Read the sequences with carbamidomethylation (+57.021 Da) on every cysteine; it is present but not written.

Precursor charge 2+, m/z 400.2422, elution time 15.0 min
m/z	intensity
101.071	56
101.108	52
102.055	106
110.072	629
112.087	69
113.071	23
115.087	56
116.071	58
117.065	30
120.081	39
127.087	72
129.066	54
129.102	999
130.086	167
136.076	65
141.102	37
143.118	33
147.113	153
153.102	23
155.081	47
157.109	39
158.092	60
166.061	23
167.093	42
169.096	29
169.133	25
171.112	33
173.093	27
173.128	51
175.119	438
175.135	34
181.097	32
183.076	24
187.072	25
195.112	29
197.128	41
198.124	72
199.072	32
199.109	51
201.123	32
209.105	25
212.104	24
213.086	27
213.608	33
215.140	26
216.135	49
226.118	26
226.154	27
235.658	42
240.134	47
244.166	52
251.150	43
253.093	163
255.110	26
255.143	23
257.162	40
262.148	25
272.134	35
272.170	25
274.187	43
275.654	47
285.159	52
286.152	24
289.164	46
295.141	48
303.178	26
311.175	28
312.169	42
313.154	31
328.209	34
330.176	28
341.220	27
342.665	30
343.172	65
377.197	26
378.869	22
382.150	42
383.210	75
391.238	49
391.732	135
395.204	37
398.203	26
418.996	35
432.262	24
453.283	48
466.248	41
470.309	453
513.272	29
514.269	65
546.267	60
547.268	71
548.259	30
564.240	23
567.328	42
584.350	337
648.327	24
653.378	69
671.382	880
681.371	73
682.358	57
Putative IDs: {"KSNPVVR": "99%"}
Modified residues: none
Theoretical neutral mass: 798.4712 Da
Precursor mass error: -1.7 ppm
Protein match: NADH-cytochrome b5 reductase 3 (Cyb5r3, Q9DCN2)
Position in protein: 164-170
Labelled peaks:
ion	m/z
y1	175.119
y2	274.187
y4	470.309
y4^2	235.658
y5	584.350
y6	671.382
b2	216.135
b3	330.176
y1-H2O	157.109
y1-NH3	158.092
y2-NH3	257.162
y4-NH3	453.283
y5-NH3	567.328
y6-H2O	653.378
b2-H2O	198.124
b2-NH3	199.109
b3-H2O	312.169
b3-NH3	313.154
a1	101.108
precursor-H2O^2	391.238
precursor-NH3^2	391.732
internal SNPV	398.203
imm. R-NH3	112.087

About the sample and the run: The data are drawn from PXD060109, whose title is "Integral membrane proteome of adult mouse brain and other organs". The sample material stems from Mus musculus. Sample details: genotype: wild type; material: lung; extract: integral membrane fraction (carbonate-extracted); time: adult. Protease used: trypsin.